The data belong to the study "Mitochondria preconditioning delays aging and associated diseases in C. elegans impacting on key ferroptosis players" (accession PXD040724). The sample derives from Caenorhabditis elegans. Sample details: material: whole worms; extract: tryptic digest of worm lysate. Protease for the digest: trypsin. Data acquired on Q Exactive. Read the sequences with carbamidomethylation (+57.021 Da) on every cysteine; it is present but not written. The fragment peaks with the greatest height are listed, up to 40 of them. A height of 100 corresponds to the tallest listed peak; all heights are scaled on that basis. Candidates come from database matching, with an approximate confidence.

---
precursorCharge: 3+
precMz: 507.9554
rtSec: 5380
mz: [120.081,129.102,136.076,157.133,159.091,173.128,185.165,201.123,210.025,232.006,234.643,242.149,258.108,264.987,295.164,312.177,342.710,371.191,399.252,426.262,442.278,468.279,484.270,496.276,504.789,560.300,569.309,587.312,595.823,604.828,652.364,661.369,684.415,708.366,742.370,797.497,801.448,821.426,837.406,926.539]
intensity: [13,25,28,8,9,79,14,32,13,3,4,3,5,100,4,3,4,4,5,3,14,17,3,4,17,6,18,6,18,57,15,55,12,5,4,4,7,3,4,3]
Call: SLIAEGLALADHRR
Confidence: fairly high
Calculated monoisotopic mass: 1520.8423 Da
Mass error: +1.3 ppm
Intensity explained: 54%
Species: Caenorhabditis elegans
Observed mass: 1520.844 Da
Ions assigned:
  468.279 y3
  234.643 y3^2
  504.789 y9^2
  569.309 y10^2
  604.828 y11^2
  661.369 y12^2
  201.123 b2
  560.300 y10-H2O^2
  595.823 y11-H2O^2
  652.364 y12-H2O^2
  496.276 b5-H2O
  587.312 b12-H2O^2
  173.128 a2
  242.149 int GLA
  258.108 int AEG
  371.191 int IAEG
Further peaks fit a co-eluting peptide: VTDKVYFDMEIGGKPIGR/4 at m/z 507.02, with y4 442.278, y7 684.415, y8 797.497, y9 926.539